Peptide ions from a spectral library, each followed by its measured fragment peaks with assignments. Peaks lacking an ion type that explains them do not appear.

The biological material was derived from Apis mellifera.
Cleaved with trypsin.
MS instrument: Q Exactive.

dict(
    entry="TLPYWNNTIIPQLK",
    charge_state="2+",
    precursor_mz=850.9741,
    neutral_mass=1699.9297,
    mzs=[129.10, 130.09, 136.08, 147.11, 159.09, 187.14, 197.13, 215.14, 233.13, 242.15, 242.18, 260.20, 261.12, 339.20, 350.15, 443.22, 447.20, 485.31, 598.39, 675.28, 711.47, 743.91, 812.52, 871.40, 889.42, 926.57, 1040.61, 1226.68, 1389.74, 1486.80],
    intensities=[82, 44, 239, 86, 111, 218, 70, 62, 309, 69, 30, 112, 204, 117, 30, 33, 65, 1000, 141, 22, 39, 21, 51, 83, 63, 71, 114, 124, 45, 23],
    ann=["y1-H2O", "y1-NH3", "Imm-Y", "y1", "Imm-W", "a2", "b2-H2O", "b2", "internal PY-CO", "internal QL", "y2-H2O", "y2", "internal PY", "internal IPQ", "internal YW", "internal NNTI", "internal PYW", "y4", "y5", "internal PYWNN", "y6", "y12^2", "y7", "b7-H2O", "b7", "y8", "y9", "y10", "y11", "y12"]
)
Conf.: very high